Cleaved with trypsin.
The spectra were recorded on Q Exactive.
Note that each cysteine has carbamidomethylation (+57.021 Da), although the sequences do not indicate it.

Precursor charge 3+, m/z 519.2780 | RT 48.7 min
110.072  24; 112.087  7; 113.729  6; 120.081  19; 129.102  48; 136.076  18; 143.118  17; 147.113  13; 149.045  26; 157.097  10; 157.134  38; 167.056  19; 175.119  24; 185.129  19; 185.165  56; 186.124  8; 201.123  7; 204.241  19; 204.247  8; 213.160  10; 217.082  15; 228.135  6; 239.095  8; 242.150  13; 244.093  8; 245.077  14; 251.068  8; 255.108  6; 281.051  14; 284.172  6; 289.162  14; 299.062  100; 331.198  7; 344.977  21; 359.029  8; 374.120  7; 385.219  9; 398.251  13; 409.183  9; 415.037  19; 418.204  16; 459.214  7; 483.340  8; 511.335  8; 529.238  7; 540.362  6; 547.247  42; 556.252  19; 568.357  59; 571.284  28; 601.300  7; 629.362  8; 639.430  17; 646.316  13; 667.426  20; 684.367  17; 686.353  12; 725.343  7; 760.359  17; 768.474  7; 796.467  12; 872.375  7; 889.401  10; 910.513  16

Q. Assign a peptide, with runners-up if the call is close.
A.
1. RLAGIGVENVEENR | 99%

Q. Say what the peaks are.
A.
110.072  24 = none; 112.087  7 = immonium R-NH3; 113.729  6 = none; 120.081  19 = none; 129.102  48 = none; 136.076  18 = none; 143.118  17 = none; 147.113  13 = none; 149.045  26 = none; 157.097  10 = none; 157.134  38 = none; 167.056  19 = none; 175.119  24 = y1; 185.129  19 = none; 185.165  56 = none; 186.124  8 = none; 201.123  7 = none; 204.241  19 = none; 204.247  8 = none; 213.160  10 = none; 217.082  15 = none; 228.135  6 = internal GIG; 239.095  8 = none; 242.150  13 = internal LAG; 244.093  8 = none; 245.077  14 = none; 251.068  8 = none; 255.108  6 = none; 281.051  14 = none; 284.172  6 = none; 289.162  14 = y2; 299.062  100 = none; 331.198  7 = none; 344.977  21 = none; 359.029  8 = none; 374.120  7 = none; 385.219  9 = none; 398.251  13 = b4; 409.183  9 = none; 415.037  19 = none; 418.204  16 = y3; 459.214  7 = none; 483.340  8 = a5; 511.335  8 = b5; 529.238  7 = y4-H2O; 540.362  6 = a6; 547.247  42 = y4; 556.252  19 = none; 568.357  59 = b6; 571.284  28 = y10-NH3^2; 601.300  7 = none; 629.362  8 = none; 639.430  17 = a7; 646.316  13 = y5; 667.426  20 = b7; 684.367  17 = none; 686.353  12 = none; 725.343  7 = none; 760.359  17 = y6; 768.474  7 = a8; 796.467  12 = b8; 872.375  7 = y7-NH3; 889.401  10 = y7; 910.513  16 = b9

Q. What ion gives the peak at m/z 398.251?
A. m/z 398.251 represents b4, namely the first 4 residues (RLAG), charge 1+.

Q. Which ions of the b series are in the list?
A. b4, b5, b6, b7, b8 and b9.

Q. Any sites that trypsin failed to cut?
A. missed=1; after R1.